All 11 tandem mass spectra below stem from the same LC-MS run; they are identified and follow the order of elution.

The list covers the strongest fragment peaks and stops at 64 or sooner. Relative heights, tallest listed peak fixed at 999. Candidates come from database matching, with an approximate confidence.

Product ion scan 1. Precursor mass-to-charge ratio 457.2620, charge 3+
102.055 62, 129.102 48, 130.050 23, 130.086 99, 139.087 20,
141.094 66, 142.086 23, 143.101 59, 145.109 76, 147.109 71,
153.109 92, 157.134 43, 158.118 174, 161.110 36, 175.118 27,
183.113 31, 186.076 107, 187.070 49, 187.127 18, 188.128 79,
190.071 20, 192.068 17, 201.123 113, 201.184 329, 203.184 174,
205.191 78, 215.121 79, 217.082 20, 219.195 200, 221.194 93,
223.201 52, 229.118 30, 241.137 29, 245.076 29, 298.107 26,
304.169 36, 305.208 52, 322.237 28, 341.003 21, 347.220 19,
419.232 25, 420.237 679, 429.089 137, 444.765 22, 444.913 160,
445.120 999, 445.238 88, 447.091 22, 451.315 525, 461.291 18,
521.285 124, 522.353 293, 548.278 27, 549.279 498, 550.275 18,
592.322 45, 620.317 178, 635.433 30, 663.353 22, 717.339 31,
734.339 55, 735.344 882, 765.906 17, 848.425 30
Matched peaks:
102.055	imm(E)
187.070	int(AD)
201.123	int(DL-CO)
229.118	int(DL)
305.208	tag ion
420.237	b1
451.315	y1
521.285	a2
522.353	y2
549.279	b2
550.275	b2 iso1
592.322	a3
620.317	b3
635.433	y3
717.339	b4-H2O
735.344	b4
848.425	b5
Interpretation: [iTRAQ8plex]-DEADLAK[iTRAQ8plex]
Posterior probability: 99%
Also possible: none in contention
Modified residues: an iTRAQ 8-plex tag on the N-terminus and an iTRAQ 8-plex tag on K7
Formula: C45[13C]14H100N14[15N]2O20
Calculated monoisotopic mass: 1368.7710 Da
Mass error: -5.0 ppm
Protein match: ATP-dependent RNA helicase DHX29 (Dhx29, D3ZHW0)
Measured neutral mass: 1368.764 Da
Residues the ladder does not order: none

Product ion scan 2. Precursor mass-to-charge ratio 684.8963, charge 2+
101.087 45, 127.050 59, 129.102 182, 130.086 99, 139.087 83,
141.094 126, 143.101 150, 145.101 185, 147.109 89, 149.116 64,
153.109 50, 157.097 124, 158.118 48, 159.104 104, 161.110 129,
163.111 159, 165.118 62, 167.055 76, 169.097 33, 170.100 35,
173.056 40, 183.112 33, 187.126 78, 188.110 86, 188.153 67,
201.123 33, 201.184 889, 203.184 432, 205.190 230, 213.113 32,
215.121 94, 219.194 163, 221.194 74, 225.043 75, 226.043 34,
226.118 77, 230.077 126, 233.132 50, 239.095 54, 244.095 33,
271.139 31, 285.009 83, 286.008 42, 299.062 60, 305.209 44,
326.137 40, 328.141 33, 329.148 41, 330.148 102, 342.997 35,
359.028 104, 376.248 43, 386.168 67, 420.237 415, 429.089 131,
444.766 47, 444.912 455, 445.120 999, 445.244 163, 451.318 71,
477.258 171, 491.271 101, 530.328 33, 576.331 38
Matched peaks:
305.209	tag ion
420.237	b1
451.318	y1
477.258	b2
576.331	b3
Interpretation: [iTRAQ8plex]-DGVNDIK[iTRAQ8plex]
Posterior probability: 90%
Also possible: none in contention
Modified residues: an iTRAQ 8-plex tag on the N-terminus and an iTRAQ 8-plex tag on K7
Formula: C45[13C]14H101N15[15N]2O19
Calculated monoisotopic mass: 1367.7870 Da
Mass error: -6.5 ppm
Protein match: cAMP-dependent protein kinase catalytic subunit beta (Prkacb, Q05759)
Measured neutral mass: 1367.778 Da
Residues the ladder does not order: N4-I6

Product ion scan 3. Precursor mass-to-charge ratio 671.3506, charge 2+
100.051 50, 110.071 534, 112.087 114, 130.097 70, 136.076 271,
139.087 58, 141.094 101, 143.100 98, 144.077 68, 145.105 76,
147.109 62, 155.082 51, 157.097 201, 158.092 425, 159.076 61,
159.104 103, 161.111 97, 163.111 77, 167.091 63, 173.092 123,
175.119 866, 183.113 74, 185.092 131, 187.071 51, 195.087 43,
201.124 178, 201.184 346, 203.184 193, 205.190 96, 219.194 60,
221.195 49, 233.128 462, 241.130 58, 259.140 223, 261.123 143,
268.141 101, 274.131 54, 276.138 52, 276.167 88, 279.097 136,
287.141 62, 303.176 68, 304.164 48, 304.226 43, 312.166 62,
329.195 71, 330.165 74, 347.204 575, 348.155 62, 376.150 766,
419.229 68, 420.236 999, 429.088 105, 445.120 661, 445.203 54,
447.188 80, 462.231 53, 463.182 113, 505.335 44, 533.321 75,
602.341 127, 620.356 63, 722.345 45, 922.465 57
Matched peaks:
112.087	imm(R-NH3)
136.076	imm(Y)
158.092	y1-NH3
175.119	y1
259.140	y2-NH3
276.167	y2
329.195	y3-H2O
347.204	y3
348.155	int(SPY)
376.150	int(PYD)
420.236	b1
445.203	y4-NH3
447.188	int(PYDA)
462.231	y4
463.182	int(SPYD)
533.321	b2
602.341	b3-H2O
620.356	b3
722.345	y6
922.465	y8
Interpretation: [iTRAQ8plex]-DISPYDATR
Posterior probability: 99%
Also possible: none in contention
Modified residues: an iTRAQ 8-plex tag on the N-terminus
Formula: C51[13C]7H92N15[15N]O20
Calculated monoisotopic mass: 1340.6879 Da
Mass error: -0.9 ppm
Protein match: Tyrosine-protein phosphatase non-receptor type (Ptpn4, G3V6B9)
Measured neutral mass: 1340.687 Da
Residues the ladder does not order: P4-Y5

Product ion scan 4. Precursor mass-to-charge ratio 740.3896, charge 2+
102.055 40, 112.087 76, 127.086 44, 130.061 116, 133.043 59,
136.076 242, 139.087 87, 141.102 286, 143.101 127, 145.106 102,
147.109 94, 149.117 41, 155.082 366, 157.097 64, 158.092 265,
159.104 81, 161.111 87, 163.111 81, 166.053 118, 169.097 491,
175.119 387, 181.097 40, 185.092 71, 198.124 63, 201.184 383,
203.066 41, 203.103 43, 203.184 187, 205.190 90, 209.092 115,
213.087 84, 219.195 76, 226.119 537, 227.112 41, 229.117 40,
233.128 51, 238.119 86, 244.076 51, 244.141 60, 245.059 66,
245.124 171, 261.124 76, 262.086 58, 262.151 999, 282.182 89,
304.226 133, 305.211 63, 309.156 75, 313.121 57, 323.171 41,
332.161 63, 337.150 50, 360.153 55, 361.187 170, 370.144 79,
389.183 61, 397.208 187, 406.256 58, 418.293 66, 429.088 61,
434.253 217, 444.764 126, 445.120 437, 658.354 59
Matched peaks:
102.055	imm(E)
112.087	imm(R-NH3)
136.076	imm(Y)
158.092	y1-NH3
175.119	y1
226.119	int(PGA)
244.141	y2-H2O
245.124	y2-NH3
262.151	y2
282.182	int(PAL)
305.211	tag ion
332.161	int(AYP)
360.153	y3-NH3
389.183	int(PGAY)
397.208	int(PALD)
406.256	a1
434.253	b1
658.354	y6
Interpretation: [iTRAQ8plex]-EPGAYPALDSR
Posterior probability: 90%
Also possible: none in contention
Modified residues: an iTRAQ 8-plex tag on the N-terminus
Formula: C58[13C]7H102N17[15N]O21
Calculated monoisotopic mass: 1478.7672 Da
Mass error: -1.7 ppm
Protein match: Secretogranin-1 (Chgb, O35314)
Measured neutral mass: 1478.765 Da
Residues the ladder does not order: P2-Y5, P6-D9

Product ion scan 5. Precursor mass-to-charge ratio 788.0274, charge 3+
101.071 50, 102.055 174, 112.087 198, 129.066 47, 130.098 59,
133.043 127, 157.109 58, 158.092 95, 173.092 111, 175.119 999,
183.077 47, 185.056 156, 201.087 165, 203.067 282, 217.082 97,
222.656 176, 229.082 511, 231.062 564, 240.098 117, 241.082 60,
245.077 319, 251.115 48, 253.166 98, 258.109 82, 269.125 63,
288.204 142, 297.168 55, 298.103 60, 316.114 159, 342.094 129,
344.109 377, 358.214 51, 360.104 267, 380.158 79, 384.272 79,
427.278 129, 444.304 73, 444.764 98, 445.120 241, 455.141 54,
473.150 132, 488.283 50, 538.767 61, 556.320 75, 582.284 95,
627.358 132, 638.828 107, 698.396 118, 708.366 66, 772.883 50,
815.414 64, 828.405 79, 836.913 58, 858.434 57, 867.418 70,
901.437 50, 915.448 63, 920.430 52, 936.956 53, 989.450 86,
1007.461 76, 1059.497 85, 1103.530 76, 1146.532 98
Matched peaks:
101.071	imm(Q)
102.055	imm(E)
112.087	imm(R-NH3)
133.043	imm(C(cam))
157.109	y1-H2O
158.092	y1-NH3
175.119	y1
201.087	a2
203.067	int(DD-CO)
217.082	int(DE-CO)
222.656	y3++
229.082	b2
231.062	int(DD)
240.098	int(EQ-H2O)
245.077	int(DE)
258.109	int(EQ)
316.114	a3
342.094	int(DDE-H2O)
344.109	b3
358.214	y6++
360.104	int(DDE)
427.278	y3-NH3
444.304	y3
455.141	b4-H2O
473.150	b4
538.767	y10++
556.320	y4-NH3
582.284	y11++
627.358	y5-NH3
638.828	y12++
698.396	y6-NH3
708.366	y13-NH3++
772.883	y14-NH3++
836.913	y15-NH3++
858.434	y7-NH3
901.437	y16-NH3++
936.956	y17-NH3++
1059.497	y10-NH3
1146.532	y11-NH3
Interpretation: [Acetyl]-ADDEAEQERLSGGSC[Carbamidomethyl]AAELRR
Posterior probability: 90%
Also possible: none in contention
Modified residues: acetylation on the N-terminus and carbamidomethylation on C15
Formula: C92H152N32O39S
Calculated monoisotopic mass: 2361.0615 Da
Mass error: -0.5 ppm
Protein match: Zinc finger protein 292 (Zfp292, D3ZXZ1)
Measured neutral mass: 2361.060 Da
Residues the ladder does not order: A1-D2, A5-R9, G12-C15, A16-E18, L19-R20

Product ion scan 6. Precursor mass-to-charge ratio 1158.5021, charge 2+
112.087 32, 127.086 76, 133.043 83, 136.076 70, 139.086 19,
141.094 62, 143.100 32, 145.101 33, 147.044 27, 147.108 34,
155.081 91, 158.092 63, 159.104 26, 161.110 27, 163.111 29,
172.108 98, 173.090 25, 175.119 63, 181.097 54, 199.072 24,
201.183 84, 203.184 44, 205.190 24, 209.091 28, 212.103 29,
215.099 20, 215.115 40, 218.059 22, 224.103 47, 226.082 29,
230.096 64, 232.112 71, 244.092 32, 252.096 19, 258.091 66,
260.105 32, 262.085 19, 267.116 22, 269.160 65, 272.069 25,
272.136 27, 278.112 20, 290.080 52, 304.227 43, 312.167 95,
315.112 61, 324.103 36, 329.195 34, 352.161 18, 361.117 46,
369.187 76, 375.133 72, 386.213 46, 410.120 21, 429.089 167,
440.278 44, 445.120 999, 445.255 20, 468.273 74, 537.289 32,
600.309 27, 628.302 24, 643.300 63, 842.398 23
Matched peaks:
112.087	imm(R-NH3)
133.043	imm(C(cam))
136.076	imm(Y)
158.092	y1-NH3
175.119	y1
215.115	y2-NH3
312.167	y3-NH3
329.195	y3
369.187	y4-NH3
386.213	y4
440.278	a1
468.273	b1
600.309	a2
628.302	b2
643.300	y6
842.398	b4
Interpretation: [iTRAQ8plex]-YC[Carbamidomethyl]VDVNEC[Carbamidomethyl]EAEPC[Carbamidomethyl]GPGR
Posterior probability: 90%
Also possible: none in contention
Modified residues: an iTRAQ 8-plex tag on the N-terminus, carbamidomethylation on C2, carbamidomethylation on C8 and carbamidomethylation on C13
Formula: C87[13C]7H146N27[15N]O34S3
Calculated monoisotopic mass: 2314.9924 Da
Mass error: -1.2 ppm
Measured neutral mass: 2314.990 Da
Residues the ladder does not order: V3-D4, V5-E11, P12-C13, P15-G16

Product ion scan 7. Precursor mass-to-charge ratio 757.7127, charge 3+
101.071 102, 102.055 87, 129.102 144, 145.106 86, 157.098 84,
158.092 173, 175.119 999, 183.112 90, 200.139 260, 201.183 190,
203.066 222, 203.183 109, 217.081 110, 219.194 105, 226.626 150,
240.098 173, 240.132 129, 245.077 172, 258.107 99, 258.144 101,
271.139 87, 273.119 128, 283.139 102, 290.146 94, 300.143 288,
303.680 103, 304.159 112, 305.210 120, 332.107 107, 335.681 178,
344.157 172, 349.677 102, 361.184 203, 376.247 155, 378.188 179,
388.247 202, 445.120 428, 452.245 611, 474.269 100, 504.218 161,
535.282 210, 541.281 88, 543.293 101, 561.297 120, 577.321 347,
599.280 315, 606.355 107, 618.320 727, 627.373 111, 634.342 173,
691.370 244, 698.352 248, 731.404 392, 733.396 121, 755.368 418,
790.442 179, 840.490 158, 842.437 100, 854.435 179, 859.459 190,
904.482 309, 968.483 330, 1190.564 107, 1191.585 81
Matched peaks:
101.071	imm(Q)
102.055	imm(E)
129.102	int(VG-CO)
157.098	int(VG)
158.092	y1-NH3
175.119	y1
203.066	int(SD)
217.081	int(DE-CO)
240.098	int(EQ-H2O)
240.132	int(LGS-H2O)
245.077	int(DE)
258.107	int(EQ)
258.144	int(LGS)
271.139	int(GVN)
273.119	y2-NH3
290.146	y2
305.210	tag ion
332.107	int(SDE)
344.157	y3-NH3
361.184	y3
452.245	b1
474.269	y4
535.282	b2-CH4SO
543.293	y5-H2O
561.297	y5
599.280	b2
618.320	y6
691.370	b4-CH4SO
698.352	b3
731.404	y7
755.368	b4
790.442	b5-CH4SO
842.437	y8-NH3
854.435	b5
859.459	y8
904.482	b6-CH4SO
968.483	b6
1190.564	y11
1191.585	y11 iso1
Interpretation: [iTRAQ8plex]-M[Oxidation]M[Oxidation]VGVNISDEQLGSIADR
Posterior probability: 99%
Also possible: none in contention
Modified residues: an iTRAQ 8-plex tag on the N-terminus, oxidation on M1 and oxidation on M2
Formula: C86[13C]7H159N26[15N]O34S2
Calculated monoisotopic mass: 2270.1189 Da
Mass error: -1.2 ppm
Measured neutral mass: 2270.116 Da
Residues the ladder does not order: S8-E10

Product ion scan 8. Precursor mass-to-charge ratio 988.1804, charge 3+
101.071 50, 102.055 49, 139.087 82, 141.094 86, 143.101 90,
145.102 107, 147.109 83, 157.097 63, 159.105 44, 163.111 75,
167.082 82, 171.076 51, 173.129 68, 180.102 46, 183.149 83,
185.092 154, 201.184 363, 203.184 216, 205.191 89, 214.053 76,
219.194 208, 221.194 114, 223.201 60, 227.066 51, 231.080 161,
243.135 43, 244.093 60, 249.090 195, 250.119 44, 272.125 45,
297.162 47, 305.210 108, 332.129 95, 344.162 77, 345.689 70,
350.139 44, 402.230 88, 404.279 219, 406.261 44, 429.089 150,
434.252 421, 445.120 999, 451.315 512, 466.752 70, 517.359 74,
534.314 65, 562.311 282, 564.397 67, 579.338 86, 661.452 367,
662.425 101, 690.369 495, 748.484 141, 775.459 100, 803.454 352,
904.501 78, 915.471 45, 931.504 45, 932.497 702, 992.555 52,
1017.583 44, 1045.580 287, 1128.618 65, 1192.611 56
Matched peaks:
101.071	imm(Q)
102.055	imm(E)
157.097	int(SP-CO)
167.082	int(SP-H2O)
185.092	int(SP)
231.080	int(M[Oxidation]T-H2O)
243.135	int(LE)
244.093	int(QD)
249.090	int(M[Oxidation]T)
305.210	tag ion
332.129	int(TM[Oxidation]T-H2O)
350.139	int(TM[Oxidation]T)
406.261	a1
434.252	b1
451.315	y1
534.314	a2
562.311	b2
564.397	y2
661.452	y3
690.369	b3
748.484	y4
775.459	a4
803.454	b4
904.501	a5
915.471	b5-NH3
932.497	b5
992.555	y6
1017.583	a6
1045.580	b6
1128.618	b7-CH4SO
1192.611	b7
Interpretation: [iTRAQ8plex]-EQQLELM[Oxidation]TM[Oxidation]TTSLQDESPLK[iTRAQ8plex]
Posterior probability: 99%
Also possible: none in contention
Modified residues: an iTRAQ 8-plex tag on the N-terminus, oxidation on M7, oxidation on M9 and an iTRAQ 8-plex tag on K20
Formula: C111[13C]14H212N30[15N]2O45S2
Calculated monoisotopic mass: 2961.5136 Da
Mass error: +1.9 ppm
Protein match: Tripartite motif-containing protein 59 (Trim59, B5DF13)
Measured neutral mass: 2961.519 Da
Residues the ladder does not order: T8-Q14, D15-E16

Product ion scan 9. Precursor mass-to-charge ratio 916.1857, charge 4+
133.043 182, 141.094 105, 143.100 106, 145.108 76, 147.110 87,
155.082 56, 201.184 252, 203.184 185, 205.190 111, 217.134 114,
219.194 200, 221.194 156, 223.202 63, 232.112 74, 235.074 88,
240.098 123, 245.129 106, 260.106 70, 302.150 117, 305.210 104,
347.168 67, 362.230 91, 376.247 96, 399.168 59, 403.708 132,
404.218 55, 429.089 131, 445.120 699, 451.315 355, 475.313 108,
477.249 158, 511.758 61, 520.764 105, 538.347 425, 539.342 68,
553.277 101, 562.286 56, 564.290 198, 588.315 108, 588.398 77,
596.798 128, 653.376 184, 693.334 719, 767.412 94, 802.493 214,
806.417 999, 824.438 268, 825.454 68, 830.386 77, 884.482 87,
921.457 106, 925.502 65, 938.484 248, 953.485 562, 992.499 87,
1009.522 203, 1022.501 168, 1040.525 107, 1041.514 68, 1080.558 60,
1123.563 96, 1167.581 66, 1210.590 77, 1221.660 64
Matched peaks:
133.043	imm(C(cam))
155.082	int(GP)
217.134	int(PF-CO)
232.112	int(C[Carbamidomethyl]V-CO)
235.074	int(M[Oxidation]S)
245.129	int(PF)
260.106	int(C[Carbamidomethyl]V)
302.150	int(GPF)
305.210	tag ion
362.230	b1
404.218	y5-NH3++
451.315	y1
538.347	y2
539.342	y2 iso1
564.290	b3
653.376	y3
693.334	b4
767.412	y4
806.417	b5
824.438	y5
825.454	y5 iso1
921.457	y6-NH3
925.502	a6
938.484	y6
953.485	b6
992.499	y7-NH3
1009.522	y7
1022.501	b7-H2O
1040.525	b7
1041.514	b7 iso1
1080.558	y8
1123.563	b8-H2O
1167.581	y9
Interpretation: [iTRAQ8plex]-GSDELFSTC[Carbamidomethyl]VSNGPFIM[Oxidation]SSSASAANGNDSK[iTRAQ8plex]
Posterior probability: 99%
Also possible: none in contention
Modified residues: an iTRAQ 8-plex tag on the N-terminus, carbamidomethylation on C9, oxidation on M17 and an iTRAQ 8-plex tag on K30
Formula: C138[13C]14H241N41[15N]2O57S2
Calculated monoisotopic mass: 3660.7133 Da
Mass error: +0.1 ppm
Protein match: Polypyrimidine tract-binding protein 1 (Ptbp1, Q00438)
Measured neutral mass: 3660.714 Da
Residues the ladder does not order: S2-D3, T8-A21

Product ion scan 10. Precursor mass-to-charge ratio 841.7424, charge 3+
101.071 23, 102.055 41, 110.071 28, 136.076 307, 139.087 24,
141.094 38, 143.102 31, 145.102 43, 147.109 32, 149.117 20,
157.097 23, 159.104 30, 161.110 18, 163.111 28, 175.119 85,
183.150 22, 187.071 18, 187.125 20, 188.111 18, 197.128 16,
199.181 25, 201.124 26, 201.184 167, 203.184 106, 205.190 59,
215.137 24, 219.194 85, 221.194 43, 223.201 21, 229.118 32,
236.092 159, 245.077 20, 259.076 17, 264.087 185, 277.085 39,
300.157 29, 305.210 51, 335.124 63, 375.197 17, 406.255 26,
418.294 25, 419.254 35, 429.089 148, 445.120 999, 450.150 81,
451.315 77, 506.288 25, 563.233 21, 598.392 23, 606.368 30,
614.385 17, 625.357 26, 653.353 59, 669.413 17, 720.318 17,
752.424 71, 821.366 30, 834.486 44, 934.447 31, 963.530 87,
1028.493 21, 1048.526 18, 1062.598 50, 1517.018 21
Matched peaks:
102.055	imm(E)
136.076	imm(Y)
175.119	y1
305.210	tag ion
375.197	y3
419.254	b1
506.288	b2
625.357	a3
653.353	b3
720.318	y6
752.424	b4
821.366	y7
934.447	y8
1028.493	b6
Interpretation: [iTRAQ8plex]-NSFVM[Oxidation]EYVGEIITSEEAER
Posterior probability: 99%
Also possible: none in contention
Modified residues: an iTRAQ 8-plex tag on the N-terminus and oxidation on M5
Formula: C102[13C]7H171N26[15N]O39S
Calculated monoisotopic mass: 2522.2153 Da
Mass error: -3.9 ppm
Measured neutral mass: 2522.205 Da
Residues the ladder does not order: M5-E6, Y7-I11, S14-E16, A17-E18

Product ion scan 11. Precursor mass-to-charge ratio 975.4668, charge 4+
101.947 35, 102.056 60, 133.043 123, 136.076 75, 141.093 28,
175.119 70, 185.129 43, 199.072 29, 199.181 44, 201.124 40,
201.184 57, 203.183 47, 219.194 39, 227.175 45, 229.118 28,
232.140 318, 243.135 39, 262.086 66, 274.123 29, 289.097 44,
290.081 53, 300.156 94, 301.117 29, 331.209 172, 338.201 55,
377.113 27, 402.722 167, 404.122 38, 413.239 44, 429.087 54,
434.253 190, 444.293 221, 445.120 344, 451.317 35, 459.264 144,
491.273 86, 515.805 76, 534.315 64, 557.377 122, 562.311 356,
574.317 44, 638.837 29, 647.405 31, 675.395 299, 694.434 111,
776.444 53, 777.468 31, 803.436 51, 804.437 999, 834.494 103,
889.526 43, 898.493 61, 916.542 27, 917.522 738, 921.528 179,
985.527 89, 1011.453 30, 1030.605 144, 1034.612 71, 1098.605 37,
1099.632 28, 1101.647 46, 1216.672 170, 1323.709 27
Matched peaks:
102.056	imm(E)
133.043	imm(C(cam))
175.119	y1
185.129	int(AL)
199.181	int(LL-CO)
201.124	int(LS)
227.175	int(LL)
229.118	int(DL)
232.140	y2
243.135	int(LE)
262.086	int(NM[Oxidation])
274.123	int(LC[Carbamidomethyl])
289.097	int(C[Carbamidomethyl]Q)
290.081	int(C[Carbamidomethyl]E)
300.156	int(LAD)
301.117	int(DNA)
331.209	y3
377.113	int(NM[Oxidation]D)
404.122	int(C[Carbamidomethyl]EN)
413.239	int(LLAD)
434.253	b1
444.293	y4
491.273	b2
534.315	a3
557.377	y5
562.311	b3
647.405	a4
675.395	b4
694.434	y6
776.444	a5
777.468	y7-CH4SO
804.437	b5
834.494	y8-CH4SO
889.526	a6
898.493	y8
917.522	b6
921.528	y9-CH4SO
985.527	y9
1030.605	b7
1034.612	y10-CH4SO
1098.605	y10
1101.647	b8
1216.672	b9
Interpretation: [iTRAQ8plex]-EGALELLADLC[Carbamidomethyl]ENM[Oxidation]DNAADFC[Carbamidomethyl]QLSGM[Oxidation]HLLVGR
Posterior probability: 99%
Also possible: none in contention
Modified residues: an iTRAQ 8-plex tag on the N-terminus, carbamidomethylation on C11, oxidation on M14, carbamidomethylation on C21 and oxidation on M26
Formula: C156[13C]7H264N45[15N]O56S4
Calculated monoisotopic mass: 3897.8312 Da
Mass error: +1.8 ppm
Protein match: Hsp70-binding protein 1 (Hspbp1, Q6IMX7)
Measured neutral mass: 3897.838 Da
Residues the ladder does not order: L10-Q22, G25-M26

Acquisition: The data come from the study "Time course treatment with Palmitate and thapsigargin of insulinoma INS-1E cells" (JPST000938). The sample is from Rattus rattus. Experimental condition: material: INS-1E insulinoma cells; strain: INS-1E. Digested with trypsin. Instrument and fragmentation method: LTQ Orbitrap Velos, HCD.